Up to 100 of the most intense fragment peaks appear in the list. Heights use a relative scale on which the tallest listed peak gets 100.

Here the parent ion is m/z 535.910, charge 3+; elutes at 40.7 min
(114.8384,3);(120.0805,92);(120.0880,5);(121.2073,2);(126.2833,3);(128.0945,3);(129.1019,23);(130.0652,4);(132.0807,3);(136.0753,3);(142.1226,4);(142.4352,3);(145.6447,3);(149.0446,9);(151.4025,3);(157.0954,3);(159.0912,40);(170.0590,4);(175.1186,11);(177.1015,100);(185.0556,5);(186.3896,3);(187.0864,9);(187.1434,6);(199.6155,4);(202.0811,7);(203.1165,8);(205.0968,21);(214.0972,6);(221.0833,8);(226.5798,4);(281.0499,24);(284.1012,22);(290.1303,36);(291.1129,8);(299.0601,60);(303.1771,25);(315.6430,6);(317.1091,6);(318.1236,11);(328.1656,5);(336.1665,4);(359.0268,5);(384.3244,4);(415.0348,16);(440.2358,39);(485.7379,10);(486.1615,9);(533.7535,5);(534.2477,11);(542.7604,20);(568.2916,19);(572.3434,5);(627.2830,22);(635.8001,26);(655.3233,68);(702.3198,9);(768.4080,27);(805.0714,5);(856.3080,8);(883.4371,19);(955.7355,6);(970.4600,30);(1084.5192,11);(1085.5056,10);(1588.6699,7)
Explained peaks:
y1 175.1186
y2 303.1771
y3 440.2358
y4 568.2916
y5 655.3233
y5 2+ 328.1656
y6 768.4080
y7 883.4371
y8 970.4600
y8 2+ 485.7379
y9 1084.5192
y9 2+ 542.7604
y10 2+ 635.8001
b2 205.0968
y9-H2O 2+ 533.7535
y9-NH3 2+ 534.2477
y10-NH3 2+ 627.2830
b2-H2O 187.0864
b3-H2O 318.1236
a2 177.1015
int NS 202.0811
int NSD 317.1091
imm. F 120.0805
imm. W 159.0912
Candidate peptides:
1. GFMWNSDLSQHQR, 99%
Mods: none
Elemental formula: C69H100N22O21S
Calculated mass: 1604.7154 Da
Cleavages seen: 11 of 12
Source protein: Zinc finger protein 662 (ZNF662, Q6ZS27)
Residues: 340-352
Residues the ladder does not order: G1-F2

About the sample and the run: Sampled organism(s): Homo sapiens. Digestion protease: trypsin. MS2 fragmentation method: HCD.